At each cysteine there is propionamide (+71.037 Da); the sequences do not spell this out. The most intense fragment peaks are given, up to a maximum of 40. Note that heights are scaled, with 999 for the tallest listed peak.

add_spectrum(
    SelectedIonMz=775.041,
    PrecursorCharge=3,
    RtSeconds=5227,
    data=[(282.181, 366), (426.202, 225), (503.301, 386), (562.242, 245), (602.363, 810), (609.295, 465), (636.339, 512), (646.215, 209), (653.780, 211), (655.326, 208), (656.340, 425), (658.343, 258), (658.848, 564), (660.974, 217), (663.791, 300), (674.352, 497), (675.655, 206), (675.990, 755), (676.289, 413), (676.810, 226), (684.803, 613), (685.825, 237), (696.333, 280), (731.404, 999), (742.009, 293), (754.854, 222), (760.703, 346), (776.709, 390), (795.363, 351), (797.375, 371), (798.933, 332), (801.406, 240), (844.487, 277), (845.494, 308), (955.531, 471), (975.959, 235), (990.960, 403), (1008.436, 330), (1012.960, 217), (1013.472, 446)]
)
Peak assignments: 731.404 y6 | 602.363 y5 | 684.803 y12++ | 674.352 b6 | 955.531 b9 | 656.340 b6-H2O | 676.289 y12-NH3++ | 503.301 y4 | 282.181 b3-H2O | 844.487 y7
Likeliest peptide: VSLPNYPAIPSDATLEVQSLR, carrying an iron(III) ion in place of three protons (+52.911 Da) at an undetermined site, probability 0.40

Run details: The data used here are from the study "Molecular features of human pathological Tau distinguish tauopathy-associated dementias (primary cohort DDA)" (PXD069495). The biological material was derived from Homo sapiens. Conditions of this sample: material: cerebral cortex; clinical group: Alzheimer disease; extract: sarkosyl-insoluble fraction. Cleaved with trypsin. Spectrometer: timsTOF Pro.